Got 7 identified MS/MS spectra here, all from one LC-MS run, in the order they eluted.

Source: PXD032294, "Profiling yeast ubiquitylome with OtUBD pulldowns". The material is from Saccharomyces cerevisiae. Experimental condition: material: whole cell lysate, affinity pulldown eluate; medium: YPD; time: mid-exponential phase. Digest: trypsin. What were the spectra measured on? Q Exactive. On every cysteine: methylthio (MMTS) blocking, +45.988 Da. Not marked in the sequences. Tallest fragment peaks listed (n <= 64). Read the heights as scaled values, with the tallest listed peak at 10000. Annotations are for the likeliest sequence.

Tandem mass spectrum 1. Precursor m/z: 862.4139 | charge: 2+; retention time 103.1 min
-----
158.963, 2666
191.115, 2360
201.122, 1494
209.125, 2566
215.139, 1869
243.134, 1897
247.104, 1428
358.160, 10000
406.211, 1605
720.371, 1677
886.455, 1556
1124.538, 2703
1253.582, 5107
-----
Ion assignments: 215.14 is a2, 243.13 is b2, 358.16 is b3, 406.21 is y4, 720.37 is y7, 1124.54 is y11, 1253.58 is y12
Best hit: IEDIEGTM[+15.9949]VSNLAGMK
P(correct): 0.90
Precursor mass error: -2.1 ppm

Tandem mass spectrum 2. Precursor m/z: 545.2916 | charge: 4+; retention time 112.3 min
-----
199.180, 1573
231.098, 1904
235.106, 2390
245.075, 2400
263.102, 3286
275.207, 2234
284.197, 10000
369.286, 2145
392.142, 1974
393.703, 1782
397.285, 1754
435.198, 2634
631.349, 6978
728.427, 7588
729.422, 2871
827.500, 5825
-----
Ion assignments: 235.11 is FD-CO internal, 245.08 is DE internal, 263.10 is FD internal, 275.21 is y2, 284.20 is b3, 369.29 is a4, 392.14 is FDE internal, 397.29 is b4, 435.20 is PAEH internal, 631.35 is y12 2+, 728.43 is y7, 827.50 is y8
Best hit: LGLIFDEEPAEHVGPVAEKK
P(correct): 0.90
Precursor mass error: +0.2 ppm

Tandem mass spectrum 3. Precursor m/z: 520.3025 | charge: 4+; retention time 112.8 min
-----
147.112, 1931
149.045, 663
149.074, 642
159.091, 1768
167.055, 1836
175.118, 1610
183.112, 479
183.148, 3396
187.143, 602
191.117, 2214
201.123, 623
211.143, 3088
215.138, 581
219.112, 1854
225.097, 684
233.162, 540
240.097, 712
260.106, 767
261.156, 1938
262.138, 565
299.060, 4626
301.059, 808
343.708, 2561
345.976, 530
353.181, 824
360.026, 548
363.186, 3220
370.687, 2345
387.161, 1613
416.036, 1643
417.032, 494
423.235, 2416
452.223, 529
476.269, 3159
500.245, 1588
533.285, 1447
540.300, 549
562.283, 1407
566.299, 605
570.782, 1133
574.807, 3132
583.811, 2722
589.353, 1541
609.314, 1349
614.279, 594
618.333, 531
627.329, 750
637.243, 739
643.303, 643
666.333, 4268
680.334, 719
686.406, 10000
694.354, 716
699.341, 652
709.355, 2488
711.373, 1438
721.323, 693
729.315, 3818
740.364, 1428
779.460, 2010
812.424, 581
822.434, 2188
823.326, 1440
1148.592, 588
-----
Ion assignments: 147.11 is y1, 211.14 is b2-NH3, 262.14 is y2, 343.71 is y6 2+, 363.19 is y3, 476.27 is y4, 533.29 is b11 2+, 540.30 is PIITD internal, 574.81 is b12-H2O 2+, 583.81 is b12 2+, 589.35 is y5, 686.41 is y6, 1148.59 is b12-H2O
Best hit: KVTVIGGHSGETIIPIITDK
P(correct): 0.90
Precursor mass error: +1.2 ppm

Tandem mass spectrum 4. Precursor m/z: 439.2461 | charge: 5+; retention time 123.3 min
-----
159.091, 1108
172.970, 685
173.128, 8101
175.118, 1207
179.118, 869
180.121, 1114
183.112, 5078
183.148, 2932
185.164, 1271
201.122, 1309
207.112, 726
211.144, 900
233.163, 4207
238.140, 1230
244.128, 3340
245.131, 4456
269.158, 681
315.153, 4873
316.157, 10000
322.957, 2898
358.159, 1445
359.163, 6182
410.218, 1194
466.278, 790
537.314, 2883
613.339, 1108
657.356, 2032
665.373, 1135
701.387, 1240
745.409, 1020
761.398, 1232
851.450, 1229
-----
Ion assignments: 159.09 is immonium W, 173.13 is a2, 175.12 is y1, 183.11 is b2-H2O, 201.12 is b2, 269.16 is y4 2+, 466.28 is y3, 537.31 is y4, 665.37 is y5, 761.40 is y11 2+, 851.45 is y6
Best hit: TVLFPIKYHEIWQAYKR
P(correct): 0.90
Precursor mass error: -0.1 ppm

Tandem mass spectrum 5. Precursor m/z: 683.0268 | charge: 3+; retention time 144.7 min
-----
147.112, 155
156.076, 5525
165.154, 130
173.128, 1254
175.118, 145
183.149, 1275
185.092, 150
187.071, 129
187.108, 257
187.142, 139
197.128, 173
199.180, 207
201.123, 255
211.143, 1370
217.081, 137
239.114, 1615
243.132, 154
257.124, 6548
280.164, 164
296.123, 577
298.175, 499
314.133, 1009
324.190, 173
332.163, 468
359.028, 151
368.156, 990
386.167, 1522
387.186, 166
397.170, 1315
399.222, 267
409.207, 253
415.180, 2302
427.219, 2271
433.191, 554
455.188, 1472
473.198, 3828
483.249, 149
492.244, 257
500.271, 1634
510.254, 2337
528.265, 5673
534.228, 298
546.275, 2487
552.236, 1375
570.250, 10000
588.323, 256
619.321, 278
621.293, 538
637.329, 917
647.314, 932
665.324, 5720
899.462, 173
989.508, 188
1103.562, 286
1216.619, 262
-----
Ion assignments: 173.13 is a2, 175.12 is y1, 201.12 is b2, 387.19 is b4, 500.27 is b5, 588.32 is y4, 647.31 is b6, 989.51 is y8, 1103.56 is y9, 1216.62 is y10
Best hit: SLGELM[+15.9949]AIINSTNVHYIR
P(correct): 0.90
Precursor mass error: +0.9 ppm

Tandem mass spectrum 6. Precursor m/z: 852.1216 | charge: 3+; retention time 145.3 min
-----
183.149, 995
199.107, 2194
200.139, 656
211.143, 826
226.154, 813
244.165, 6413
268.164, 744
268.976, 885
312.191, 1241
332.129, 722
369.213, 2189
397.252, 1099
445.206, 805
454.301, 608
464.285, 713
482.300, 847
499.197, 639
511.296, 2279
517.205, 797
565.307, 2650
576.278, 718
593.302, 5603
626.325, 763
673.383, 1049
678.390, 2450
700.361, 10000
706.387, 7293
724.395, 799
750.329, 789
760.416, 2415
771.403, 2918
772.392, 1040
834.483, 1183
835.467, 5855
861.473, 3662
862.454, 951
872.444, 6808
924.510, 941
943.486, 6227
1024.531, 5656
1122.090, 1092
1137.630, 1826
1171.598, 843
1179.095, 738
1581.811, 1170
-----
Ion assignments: 183.15 is PL-CO internal, 199.11 is b2, 211.14 is PL internal, 226.15 is y2-H2O, 244.17 is y2, 268.16 is PLG internal, 312.19 is b3, 332.13 is PSM[+15.9949] internal, 369.21 is b4, 397.25 is y4-NH3, 454.30 is a5, 464.29 is b5-H2O, 482.30 is b5, 673.38 is y7, 700.36 is b13-H2O 2+, 760.42 is y8, 861.47 is y9, 1024.53 is y10, 1122.09 is y21 2+, 1137.63 is y11, 1581.81 is y15
Best hit: TPLGLTDFKPSM[+15.9949]LIYTSGTTGLPK
P(correct): 0.90
Precursor mass error: +1.2 ppm

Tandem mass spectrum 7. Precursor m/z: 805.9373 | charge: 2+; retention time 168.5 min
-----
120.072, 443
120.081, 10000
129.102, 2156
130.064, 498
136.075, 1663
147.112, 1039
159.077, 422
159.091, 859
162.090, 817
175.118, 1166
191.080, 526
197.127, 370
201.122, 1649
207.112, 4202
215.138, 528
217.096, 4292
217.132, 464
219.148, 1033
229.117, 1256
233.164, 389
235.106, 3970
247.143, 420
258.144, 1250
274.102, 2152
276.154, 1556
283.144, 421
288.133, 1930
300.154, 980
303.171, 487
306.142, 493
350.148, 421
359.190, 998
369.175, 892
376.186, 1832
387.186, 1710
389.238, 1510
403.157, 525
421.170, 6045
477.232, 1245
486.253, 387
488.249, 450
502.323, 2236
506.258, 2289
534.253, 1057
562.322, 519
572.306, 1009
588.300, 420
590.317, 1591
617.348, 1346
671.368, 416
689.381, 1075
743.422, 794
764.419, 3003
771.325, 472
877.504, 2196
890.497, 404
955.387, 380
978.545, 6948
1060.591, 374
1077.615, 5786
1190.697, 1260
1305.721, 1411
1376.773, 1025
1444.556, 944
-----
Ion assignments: 120.08 is immonium F, 129.10 is y1-H2O, 147.11 is y1, 159.08 is SA internal, 197.13 is TL-H2O internal, 201.12 is VT internal, 207.11 is a2, 215.14 is TL internal, 217.10 is b2-H2O, 229.12 is DI internal, 235.11 is b2, 258.14 is y2-H2O, 274.10 is SAD internal, 276.15 is y2, 288.13 is b3-H2O, 300.15 is ADI internal, 306.14 is b3, 376.19 is LFD internal, 387.19 is SADI internal, 389.24 is y3, 403.16 is b4-H2O, 421.17 is b4, 477.23 is TLFD internal, 502.32 is y4, 506.26 is a5, 534.25 is b5, 617.35 is y5, 764.42 is y6, 877.50 is y7, 978.55 is y8, 1060.59 is y9-NH3, 1077.62 is y9, 1190.70 is y10, 1305.72 is y11, 1376.77 is y12
Best hit: FSADIVTLFDLIEK
P(correct): 0.99
Precursor mass error: -0.2 ppm